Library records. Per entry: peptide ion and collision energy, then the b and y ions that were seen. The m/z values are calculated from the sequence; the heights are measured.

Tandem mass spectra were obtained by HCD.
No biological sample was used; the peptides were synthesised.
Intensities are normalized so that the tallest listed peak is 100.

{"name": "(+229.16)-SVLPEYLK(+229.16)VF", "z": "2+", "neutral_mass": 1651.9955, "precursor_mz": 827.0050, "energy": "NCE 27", "m_z": [317.202,416.271,529.355,562.831,619.373,622.413,694.931,735.497,744.466,755.450,898.560,918.513,1027.603,1031.597,1124.655,1237.739,1336.808], "intensity": [21,40,100,3,3,10,48,7,81,10,8,5,3,5,59,13,5], "assignment": ["b1","b2","b3","y7 2+","y8 2+","y3","b8 2+","y4","b9 2+","b5","y5","b6","y6","b7","y7","y8","y9"]}

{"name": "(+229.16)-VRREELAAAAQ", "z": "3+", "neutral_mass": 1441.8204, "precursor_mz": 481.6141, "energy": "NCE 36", "m_z": [147.076,218.114,321.224,450.267,506.809,542.327,577.846,613.364,648.883], "intensity": [47,13,7,11,6,37,89,100,29], "assignment": ["y1","y2","b3 2+","b5 2+","b6 2+","b7 2+","b8 2+","b9 2+","b10 2+"]}

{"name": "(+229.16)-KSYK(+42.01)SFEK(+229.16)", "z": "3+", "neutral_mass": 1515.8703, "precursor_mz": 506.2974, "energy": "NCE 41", "m_z": [376.276,389.737,445.297,505.318,506.787,608.361,652.387,739.419,778.466,865.498,909.524], "intensity": [100,2,56,92,3,26,42,64,8,3,3], "assignment": ["y1","b4 2+","b2","y2","b6 2+","b3","y3","y4","b4","b5","y5"]}

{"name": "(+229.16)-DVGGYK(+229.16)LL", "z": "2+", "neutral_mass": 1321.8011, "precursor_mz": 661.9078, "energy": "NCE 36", "m_z": [345.197,444.266,501.287,539.818,558.308,596.361,602.444,721.372,765.507,822.529,879.550,978.619], "intensity": [76,32,21,98,29,86,26,43,15,27,95,100], "assignment": ["b1","b2","b3","b6 2+","b4","b7 2+","y3","b5","y4","y5","y6","y7"]}

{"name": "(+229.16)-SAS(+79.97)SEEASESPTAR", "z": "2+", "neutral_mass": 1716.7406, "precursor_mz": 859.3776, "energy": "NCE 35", "m_z": [175.119,246.156,317.202,388.239,444.257,531.289,818.400,947.443,1076.485,1163.517], "intensity": [100,11,54,44,44,94,56,25,12,45], "assignment": ["y1","y2","b1","b2","y4","y5","y8","y9","y10","y11"]}

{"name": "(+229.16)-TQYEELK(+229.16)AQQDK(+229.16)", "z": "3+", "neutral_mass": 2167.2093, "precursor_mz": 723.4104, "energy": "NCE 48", "m_z": [331.218,376.276,459.276,491.303,588.361,619.361,622.340,644.903,675.887,711.406,747.420,751.382,818.457,880.425,993.509], "intensity": [73,100,61,17,2,12,20,2,5,2,7,33,14,36,10], "assignment": ["b1","y1","b2","y2","y6 2+","y3","b3","y7 2+","b7 2+","b8 2+","y4","b4","y5","b5","b6"]}

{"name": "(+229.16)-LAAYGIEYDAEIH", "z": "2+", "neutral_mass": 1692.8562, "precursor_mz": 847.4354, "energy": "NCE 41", "m_z": [156.077,269.161,343.254,414.291,469.241,485.328,648.392,705.413,818.497,947.540,1110.603,1225.630,1296.667,1425.710], "intensity": [100,12,23,29,1,36,18,59,21,19,2,10,2,1], "assignment": ["y1","y2","b1","b2","y4","b3","b4","b5","b6","b7","b8","b9","b10","b11"]}